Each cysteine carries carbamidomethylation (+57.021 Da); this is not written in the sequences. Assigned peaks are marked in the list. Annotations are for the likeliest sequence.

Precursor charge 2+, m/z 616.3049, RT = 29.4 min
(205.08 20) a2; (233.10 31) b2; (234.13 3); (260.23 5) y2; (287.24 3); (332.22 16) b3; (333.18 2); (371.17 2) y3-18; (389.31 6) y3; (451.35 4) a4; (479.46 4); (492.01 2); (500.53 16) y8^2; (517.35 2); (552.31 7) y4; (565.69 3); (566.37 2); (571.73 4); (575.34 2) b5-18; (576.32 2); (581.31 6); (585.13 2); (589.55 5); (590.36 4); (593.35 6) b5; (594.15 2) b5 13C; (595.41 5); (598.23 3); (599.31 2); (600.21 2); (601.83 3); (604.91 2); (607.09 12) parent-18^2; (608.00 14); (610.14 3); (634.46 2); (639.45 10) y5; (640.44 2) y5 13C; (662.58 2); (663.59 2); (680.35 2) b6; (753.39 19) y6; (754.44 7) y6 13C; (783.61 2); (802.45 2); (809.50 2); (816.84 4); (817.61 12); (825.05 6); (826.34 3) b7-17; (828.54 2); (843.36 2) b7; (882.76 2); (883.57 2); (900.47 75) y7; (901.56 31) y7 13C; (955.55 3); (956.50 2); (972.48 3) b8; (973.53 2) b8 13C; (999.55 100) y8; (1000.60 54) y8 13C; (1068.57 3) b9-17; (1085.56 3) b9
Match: TMVFNSYELK (almost certain, 99%)
Chemical formula: C56H86N12O17S
Calculated monoisotopic mass: 1230.5955 Da
Mass error: -0.2 ppm
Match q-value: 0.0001
Precursor neutral mass: 1230.595 Da
Order taken from the database: T1-M2

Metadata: The sample under study is from Eubacterium limosum. Experimental condition: strain: ATCC 8486; genome: CP019962.1; material: cells; treatment: gamma-butyrobetaine as growth substrate; dose: 50 mM; medium: defined anaerobic low salt medium. Proteins were proteolysed with trypsin. Source instrument: Orbitrap Fusion. Expect fragment mass errors of up to 0.5 m/z.